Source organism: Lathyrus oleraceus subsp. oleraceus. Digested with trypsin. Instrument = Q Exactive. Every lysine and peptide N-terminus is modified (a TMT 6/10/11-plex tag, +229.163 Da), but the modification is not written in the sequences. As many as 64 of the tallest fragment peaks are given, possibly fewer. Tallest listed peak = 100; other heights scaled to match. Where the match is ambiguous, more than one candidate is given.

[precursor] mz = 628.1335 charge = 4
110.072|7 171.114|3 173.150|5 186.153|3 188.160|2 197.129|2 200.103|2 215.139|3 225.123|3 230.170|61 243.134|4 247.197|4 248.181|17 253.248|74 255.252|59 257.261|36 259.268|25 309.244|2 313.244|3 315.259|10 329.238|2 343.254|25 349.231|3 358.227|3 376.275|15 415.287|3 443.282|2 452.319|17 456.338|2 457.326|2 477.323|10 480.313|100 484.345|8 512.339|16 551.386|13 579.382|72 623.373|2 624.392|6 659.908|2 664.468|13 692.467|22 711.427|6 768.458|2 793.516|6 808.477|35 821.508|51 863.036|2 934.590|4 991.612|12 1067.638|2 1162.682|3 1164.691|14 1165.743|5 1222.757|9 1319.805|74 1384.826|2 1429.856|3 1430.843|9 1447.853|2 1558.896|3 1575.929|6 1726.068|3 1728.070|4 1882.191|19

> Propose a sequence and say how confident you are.
LHVIELGAQPGKPSFTK
Estimated confidence: secure

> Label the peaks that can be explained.
110.07,imm(H)
171.11,int LG
200.10,int AQ
215.14,int IE-28
225.12,int IE-18
230.17,whole tag
243.13,int IE
315.26,a1
343.25,b1
376.28,y1
415.29,int GK
452.32,a2
477.32,y2
480.31,b2
512.34,int PGK
551.39,a3
579.38,b3
624.39,y3
664.47,a4
692.47,b4
711.43,y4
793.52,a5
808.48,y5
821.51,b5
934.59,b6
991.61,b7
1165.74,y6
1222.76,y7
1319.81,y8
1429.86,y9-18
1430.84,y9-17
1558.90,y11-17
1575.93,y11

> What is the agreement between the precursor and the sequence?
A theoretical m/z of 628.1332 puts the error at +0.5 ppm.